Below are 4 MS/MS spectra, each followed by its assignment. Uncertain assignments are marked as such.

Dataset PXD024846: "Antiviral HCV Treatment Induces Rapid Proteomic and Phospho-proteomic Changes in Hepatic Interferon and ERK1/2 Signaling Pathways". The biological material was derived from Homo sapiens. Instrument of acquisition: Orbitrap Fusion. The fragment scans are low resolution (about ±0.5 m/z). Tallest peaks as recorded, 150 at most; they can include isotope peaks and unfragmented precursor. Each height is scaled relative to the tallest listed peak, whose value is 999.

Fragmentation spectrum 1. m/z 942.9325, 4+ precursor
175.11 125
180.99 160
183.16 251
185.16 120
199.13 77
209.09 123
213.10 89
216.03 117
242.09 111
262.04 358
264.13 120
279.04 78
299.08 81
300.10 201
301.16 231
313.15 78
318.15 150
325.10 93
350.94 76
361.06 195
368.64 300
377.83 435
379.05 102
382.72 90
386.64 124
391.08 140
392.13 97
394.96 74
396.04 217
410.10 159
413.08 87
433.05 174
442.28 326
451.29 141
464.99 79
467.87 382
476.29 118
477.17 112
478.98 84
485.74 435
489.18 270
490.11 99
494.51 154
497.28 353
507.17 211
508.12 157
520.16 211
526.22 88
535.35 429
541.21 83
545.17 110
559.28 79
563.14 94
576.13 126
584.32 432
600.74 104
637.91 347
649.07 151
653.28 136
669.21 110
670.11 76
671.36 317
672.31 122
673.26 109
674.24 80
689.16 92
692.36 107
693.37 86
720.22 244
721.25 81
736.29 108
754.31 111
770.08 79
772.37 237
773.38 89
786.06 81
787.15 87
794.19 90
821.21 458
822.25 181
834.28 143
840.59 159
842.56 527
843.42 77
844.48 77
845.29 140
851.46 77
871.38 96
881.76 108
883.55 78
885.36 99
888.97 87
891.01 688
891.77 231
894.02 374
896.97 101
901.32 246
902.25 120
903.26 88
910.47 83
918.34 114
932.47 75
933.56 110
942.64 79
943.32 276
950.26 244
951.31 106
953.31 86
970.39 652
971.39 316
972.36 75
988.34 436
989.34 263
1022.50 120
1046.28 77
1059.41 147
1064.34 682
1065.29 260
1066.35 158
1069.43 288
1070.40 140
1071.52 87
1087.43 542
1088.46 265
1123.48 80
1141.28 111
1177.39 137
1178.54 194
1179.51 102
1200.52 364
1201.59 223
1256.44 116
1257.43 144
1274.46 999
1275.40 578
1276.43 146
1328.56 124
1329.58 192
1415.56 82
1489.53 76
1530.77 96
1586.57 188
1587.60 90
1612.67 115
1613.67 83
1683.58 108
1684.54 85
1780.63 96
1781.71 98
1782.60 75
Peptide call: [TMT6plex]-APVSSTESVIQSNT[Phospho]PT[Phospho]PPPSQPLNETAEEESR
Match confidence: tentative, 40%
Other contenders: [TMT6plex]-APVSSTESVIQS[Phospho]NT[Phospho]PTPPPSQPLNETAEEESR - speculative, 30%; [TMT6plex]-APVSSTESVIQS[Phospho]NTPT[Phospho]PPPSQPLNETAEEESR - speculative, 25%
The peaks do not settle the modification site.
Neutral mass: 3767.701 Da
Peak annotations (top candidate):
* 175.11 = y1
* 262.04 = y2
* 391.08 = y3
* 520.16 = y4
* 649.07 = y5
* 325.10 = y5++
* 720.22 = y6
* 821.21 = y7
* 950.26 = y8
* 1064.34 = y9
* 1177.39 = y10
* 1274.46 = y11
* 637.91 = y11++
* 1489.53 = y13
* 1586.57 = y14
* 1683.58 = y15
* 842.56 = y15++
* 1780.63 = y16
* 891.01 = y16++
* 301.16 = b1
* 497.28 = b3
* 584.32 = b4
* 671.36 = b5
* 772.37 = b6
* 901.32 = b7
* 988.34 = b8
* 1087.43 = b9
* 1200.52 = b10
* 1328.56 = b11
* 1415.56 = b12
* 1046.28 = y9-H2O
* 1256.44 = y11-H2O
* 1257.43 = y11-NH3
* 932.47 = y17-H3PO4++
* 653.28 = b5-H2O
* 754.31 = b6-H2O
* 970.39 = b8-H2O
* 1069.43 = b9-H2O
* 1612.67 = b14-H3PO4
* 918.34 = precursor-H3PO4++++
* 672.31 = b5 M+1
* 721.25 = y6 M+1
* 773.38 = b6 M+1
* 822.25 = y7 M+1
* 902.25 = b7 M+1
* 951.31 = y8 M+1
* 971.39 = b8-H2O M+1
* 989.34 = b8 M+1
* 1065.29 = y9 M+1
* 1070.40 = b9-H2O M+1
* 1088.46 = b9 M+1
* 1201.59 = b10 M+1
* 1275.40 = y11 M+1
* 1587.60 = y14 M+1
* 1613.67 = b14-H3PO4 M+1
* 1684.54 = y15 M+1
* 1781.71 = y16 M+1

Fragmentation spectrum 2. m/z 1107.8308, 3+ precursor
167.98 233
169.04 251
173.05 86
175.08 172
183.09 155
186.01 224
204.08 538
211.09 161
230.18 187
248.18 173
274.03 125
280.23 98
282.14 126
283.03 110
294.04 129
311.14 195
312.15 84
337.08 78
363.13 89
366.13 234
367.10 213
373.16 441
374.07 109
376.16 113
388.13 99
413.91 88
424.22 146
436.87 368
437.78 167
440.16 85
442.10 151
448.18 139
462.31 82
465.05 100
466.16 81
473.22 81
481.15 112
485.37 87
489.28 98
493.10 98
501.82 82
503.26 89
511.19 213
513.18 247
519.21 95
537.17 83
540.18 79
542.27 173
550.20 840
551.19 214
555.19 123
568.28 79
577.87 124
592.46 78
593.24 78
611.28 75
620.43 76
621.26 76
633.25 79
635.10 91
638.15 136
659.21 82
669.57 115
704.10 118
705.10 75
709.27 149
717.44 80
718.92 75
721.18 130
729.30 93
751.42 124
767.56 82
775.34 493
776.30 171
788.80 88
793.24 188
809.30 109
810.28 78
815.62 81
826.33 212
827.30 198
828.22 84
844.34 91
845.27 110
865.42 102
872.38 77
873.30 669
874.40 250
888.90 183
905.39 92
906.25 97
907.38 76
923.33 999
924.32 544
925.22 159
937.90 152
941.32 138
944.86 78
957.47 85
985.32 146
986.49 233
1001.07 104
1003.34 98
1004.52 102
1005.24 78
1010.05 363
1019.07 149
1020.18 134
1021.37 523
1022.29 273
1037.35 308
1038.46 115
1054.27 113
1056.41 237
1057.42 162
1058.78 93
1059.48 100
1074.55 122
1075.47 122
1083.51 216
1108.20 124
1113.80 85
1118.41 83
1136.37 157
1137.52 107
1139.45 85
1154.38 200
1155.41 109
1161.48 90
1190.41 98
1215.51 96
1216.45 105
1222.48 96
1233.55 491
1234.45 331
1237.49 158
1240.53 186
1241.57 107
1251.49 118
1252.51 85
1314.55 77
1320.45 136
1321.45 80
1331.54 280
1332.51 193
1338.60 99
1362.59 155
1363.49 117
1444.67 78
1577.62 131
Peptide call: [TMT6plex]-HGGS[Phospho]PQPLATT[Phospho]PLSQEPVNPPSEAS[Phospho]PTR
Match confidence: fair, 80%
Other contenders: [TMT6plex]-HGGS[Phospho]PQPLAT[Phospho]TPLSQEPVNPPSEAS[Phospho]PTR - speculative, 10%
The peaks do not settle the modification site.
Neutral mass: 3320.471 Da
Peak annotations (top candidate):
* 175.08 = y1
* 373.16 = y3
* 540.18 = y4
* 611.28 = y5
* 827.30 = y7
* 924.32 = y8
* 1021.37 = y9
* 568.28 = y10++
* 1234.45 = y11
* 1331.54 = y12
* 424.22 = b2
* 481.15 = b3
* 873.30 = b6
* 1083.51 = b8
* 542.27 = b8++
* 577.87 = b9++
* 442.10 = y4-H3PO4
* 513.18 = y5-H3PO4
* 729.30 = y7-H3PO4
* 809.30 = y7-H2O
* 826.33 = y8-H3PO4
* 923.33 = y9-H3PO4
* 1003.34 = y9-H2O
* 1037.35 = y10-H3PO4
* 1118.41 = y10-NH3
* 1233.55 = y12-H3PO4
* 1314.55 = y12-NH3
* 1362.59 = y13-H3PO4
* 550.20 = b4-H3PO4
* 775.34 = b6-H3PO4
* 388.13 = b6-H3PO4++
* 872.38 = b7-H3PO4
* 436.87 = b7-H3PO4++
* 1338.60 = b11-H3PO4
* 374.07 = y3 M+1
* 551.19 = b4-H3PO4 M+1
* 776.30 = b6-H3PO4 M+1
* 828.22 = y7 M+1
* 874.40 = b6 M+1
* 925.22 = y8 M+1
* 1022.29 = y9 M+1
* 1038.46 = y10-H3PO4 M+1
* 1332.51 = y12 M+1
* 1363.49 = y13-H3PO4 M+1

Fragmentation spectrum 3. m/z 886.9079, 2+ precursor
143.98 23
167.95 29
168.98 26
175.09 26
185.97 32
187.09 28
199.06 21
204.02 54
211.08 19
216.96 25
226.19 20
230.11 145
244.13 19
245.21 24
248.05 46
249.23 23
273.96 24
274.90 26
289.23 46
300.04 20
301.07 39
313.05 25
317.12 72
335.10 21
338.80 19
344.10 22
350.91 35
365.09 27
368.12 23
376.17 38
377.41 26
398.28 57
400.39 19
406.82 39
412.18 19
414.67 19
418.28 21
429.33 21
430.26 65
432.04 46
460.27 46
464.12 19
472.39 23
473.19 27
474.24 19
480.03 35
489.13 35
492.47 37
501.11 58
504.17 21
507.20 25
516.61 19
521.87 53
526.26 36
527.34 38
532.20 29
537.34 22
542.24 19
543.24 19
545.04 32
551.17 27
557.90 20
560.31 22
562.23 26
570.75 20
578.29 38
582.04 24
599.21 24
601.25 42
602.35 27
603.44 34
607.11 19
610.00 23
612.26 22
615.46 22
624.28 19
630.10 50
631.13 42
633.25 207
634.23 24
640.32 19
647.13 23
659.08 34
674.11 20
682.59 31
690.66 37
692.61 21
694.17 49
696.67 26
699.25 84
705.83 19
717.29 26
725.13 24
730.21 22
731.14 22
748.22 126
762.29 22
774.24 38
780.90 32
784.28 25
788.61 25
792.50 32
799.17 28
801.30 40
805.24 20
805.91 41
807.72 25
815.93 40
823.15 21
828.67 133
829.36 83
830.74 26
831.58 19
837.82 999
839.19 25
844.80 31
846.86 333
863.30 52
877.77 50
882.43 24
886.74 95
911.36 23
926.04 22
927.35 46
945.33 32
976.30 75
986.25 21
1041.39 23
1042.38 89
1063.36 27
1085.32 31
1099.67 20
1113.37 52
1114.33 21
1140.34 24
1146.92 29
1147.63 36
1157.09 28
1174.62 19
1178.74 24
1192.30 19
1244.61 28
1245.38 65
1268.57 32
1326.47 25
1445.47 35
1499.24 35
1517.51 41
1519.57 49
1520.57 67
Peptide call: [TMT6plex]-SLAES[Phospho]IDDALNC[Carbamidomethyl]R
Match confidence: firm, 99%
Neutral mass: 1771.801 Da; Residues the ladder does not order: A3-S5, L10-N11
Peak annotations:
* 175.09 = y1
* 335.10 = y2
* 562.23 = y4
* 633.25 = y5
* 748.22 = y6
* 863.30 = y7
* 976.30 = y8
* 317.12 = b1
* 430.26 = b2
* 1140.34 = b8
* 730.21 = y6-H2O
* 1245.38 = y11-H3PO4
* 412.18 = b2-H2O
* 612.26 = b4-H2O
* 699.25 = b5-H3PO4
* 927.35 = b7-H3PO4
* 1042.38 = b8-H3PO4
* 473.19 = a3
* 837.82 = precursor-H3PO4++
* 634.23 = y5 M+1

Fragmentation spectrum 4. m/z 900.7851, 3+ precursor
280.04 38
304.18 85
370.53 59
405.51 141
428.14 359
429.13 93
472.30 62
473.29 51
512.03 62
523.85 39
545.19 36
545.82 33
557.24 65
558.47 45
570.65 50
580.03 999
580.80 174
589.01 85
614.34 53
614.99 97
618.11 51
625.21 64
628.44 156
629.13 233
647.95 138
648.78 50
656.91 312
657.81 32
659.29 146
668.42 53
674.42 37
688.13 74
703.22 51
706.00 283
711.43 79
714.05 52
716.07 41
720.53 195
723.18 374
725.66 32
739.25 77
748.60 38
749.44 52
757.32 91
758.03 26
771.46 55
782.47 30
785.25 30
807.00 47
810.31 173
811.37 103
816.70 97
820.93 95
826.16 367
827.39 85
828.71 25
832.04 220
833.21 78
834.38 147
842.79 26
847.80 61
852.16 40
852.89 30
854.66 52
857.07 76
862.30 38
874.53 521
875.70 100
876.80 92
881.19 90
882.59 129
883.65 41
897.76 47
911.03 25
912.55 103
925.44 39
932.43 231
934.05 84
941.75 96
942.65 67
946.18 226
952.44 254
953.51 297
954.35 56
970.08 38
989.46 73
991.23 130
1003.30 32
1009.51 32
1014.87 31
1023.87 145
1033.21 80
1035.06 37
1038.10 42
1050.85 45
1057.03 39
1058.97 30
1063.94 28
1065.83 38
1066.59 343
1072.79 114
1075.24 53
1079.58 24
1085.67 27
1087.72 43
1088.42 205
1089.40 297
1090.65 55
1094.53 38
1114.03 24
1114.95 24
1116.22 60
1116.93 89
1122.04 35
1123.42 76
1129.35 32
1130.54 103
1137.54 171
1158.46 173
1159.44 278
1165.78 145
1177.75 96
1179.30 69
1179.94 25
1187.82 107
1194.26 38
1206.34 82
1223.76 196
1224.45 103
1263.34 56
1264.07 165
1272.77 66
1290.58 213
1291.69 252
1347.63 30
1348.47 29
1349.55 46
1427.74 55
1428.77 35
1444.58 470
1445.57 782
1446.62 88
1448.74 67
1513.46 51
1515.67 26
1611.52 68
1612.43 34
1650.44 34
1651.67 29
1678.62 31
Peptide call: [TMT6plex]-LEGPLAAAHS[Phospho]PGPC[Carbamidomethyl]TVLYEGPVR
Match confidence: firm, 99%
Neutral mass: 2699.333 Da; Residues the ladder does not order: L1-E2, G3-L5, P13-C14, V16-L17, P21-V22
Peak annotations:
* 428.14 = y4
* 557.24 = y5
* 932.43 = y8
* 1290.58 = y11
* 1347.63 = y12
* 674.42 = y12++
* 1444.58 = y13
* 723.18 = y13++
* 1611.52 = y14
* 874.53 = y15++
* 946.18 = y17++
* 472.30 = b2
* 739.25 = b5
* 810.31 = b6
* 952.44 = b8
* 1089.40 = b9
* 706.00 = b12++
* 834.38 = b14++
* 991.23 = b17++
* 1072.79 = b18++
* 1165.78 = b20++
* 1264.07 = b22++
* 703.22 = y6-NH3
* 757.32 = y14-H3PO4++
* 1130.54 = y22-H3PO4++
* 1158.46 = b10-H3PO4
* 580.03 = b10-H3PO4++
* 628.44 = b11-H3PO4++
* 656.91 = b12-H3PO4++
* 785.25 = b14-H3PO4++
* 1088.42 = b19-H3PO4++
* 1116.93 = b20-H3PO4++
* 429.13 = y4 M+1
* 811.37 = b6 M+1
* 1348.47 = y12 M+1
* 1612.43 = y14 M+1